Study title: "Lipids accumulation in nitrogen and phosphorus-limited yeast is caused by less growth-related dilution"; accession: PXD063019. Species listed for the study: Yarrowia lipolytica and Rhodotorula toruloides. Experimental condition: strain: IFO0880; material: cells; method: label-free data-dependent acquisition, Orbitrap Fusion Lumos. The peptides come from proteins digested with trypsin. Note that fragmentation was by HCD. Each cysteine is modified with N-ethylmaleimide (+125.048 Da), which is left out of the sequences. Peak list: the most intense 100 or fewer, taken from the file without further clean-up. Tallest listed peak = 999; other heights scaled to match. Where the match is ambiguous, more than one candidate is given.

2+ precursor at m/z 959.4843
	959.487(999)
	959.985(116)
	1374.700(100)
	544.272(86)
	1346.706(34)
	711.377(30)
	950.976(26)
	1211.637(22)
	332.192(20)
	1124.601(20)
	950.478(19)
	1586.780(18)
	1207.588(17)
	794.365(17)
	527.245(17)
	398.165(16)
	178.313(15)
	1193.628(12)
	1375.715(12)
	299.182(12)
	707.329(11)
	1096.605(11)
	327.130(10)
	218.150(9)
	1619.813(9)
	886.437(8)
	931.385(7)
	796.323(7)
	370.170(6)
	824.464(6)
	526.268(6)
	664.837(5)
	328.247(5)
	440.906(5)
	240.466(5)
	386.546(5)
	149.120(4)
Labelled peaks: 218.150: y2, 332.192: y3, 544.272: y5, 707.329: y6, 794.365: y7, 1207.588: y11, 299.182: b3, 711.377: b7, 824.464: b8, 1124.601: b11, 1211.637: b12, 1374.700: b13, 1586.780: b15, 886.437: b17^2, 526.268: y5-18, 527.245: y5-17, 1193.628: b12-18, 1096.605: a11, 1346.706: a13, 950.478: parent-18^2, 950.976: parent-17^2, 959.487: parent^2, 327.130: internal-PDN, 398.165: internal-PDNA, 959.985: parent^2 iso1, 1375.715: b13 iso1
Leading candidate: AARPISDLSNVSYPDNAK (confidence 0.99)
Molecular formula: C82H132N24O29 | Calculated monoisotopic mass: 1916.9592 Da | Precursor error: -2.7 ppm | Intensity explained: 96%